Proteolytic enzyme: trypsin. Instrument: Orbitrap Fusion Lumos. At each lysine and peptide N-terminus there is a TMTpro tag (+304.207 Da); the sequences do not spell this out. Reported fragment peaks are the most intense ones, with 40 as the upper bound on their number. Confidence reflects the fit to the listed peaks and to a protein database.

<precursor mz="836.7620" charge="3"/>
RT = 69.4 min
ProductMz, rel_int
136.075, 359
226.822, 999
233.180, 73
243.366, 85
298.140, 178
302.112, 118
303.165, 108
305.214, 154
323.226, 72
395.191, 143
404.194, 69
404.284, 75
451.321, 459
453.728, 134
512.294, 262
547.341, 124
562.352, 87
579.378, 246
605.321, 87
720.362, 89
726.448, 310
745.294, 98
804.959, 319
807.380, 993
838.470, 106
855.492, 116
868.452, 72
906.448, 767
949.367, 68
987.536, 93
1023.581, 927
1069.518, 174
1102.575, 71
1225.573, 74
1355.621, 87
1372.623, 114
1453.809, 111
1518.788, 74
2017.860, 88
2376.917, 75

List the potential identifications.
* GNESDVYSSEIPAEFQK - 0.99

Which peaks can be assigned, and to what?
| m/z | ion |
|---|---|
| 807.380 | b5 |
| 1023.581 | y6 |
| 906.448 | b6 |
| 451.321 | y1 |
| 136.075 | imm(Y) |
| 726.448 | y3 |
| 512.294 | y6^2 |
| 579.378 | y2 |
| 298.140 | internal-PAE |
| 1069.518 | b7 |
| 305.214 | intact tag |
| 855.492 | y4 |
| 1372.623 | b10 |
| 838.470 | y4-17 |
| 605.321 | b3 |
| 562.352 | y2-17 |
| 1225.573 | b9-18 |

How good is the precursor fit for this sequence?
Theoretical m/z 836.7632; mass error -1.4 ppm.

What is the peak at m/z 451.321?
m/z 451.321 is due to y1, that is, the last residue (K), charge 1+.

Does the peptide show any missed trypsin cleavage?
No site was missed.

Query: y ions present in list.
y1, y2, y3, y4 and y6.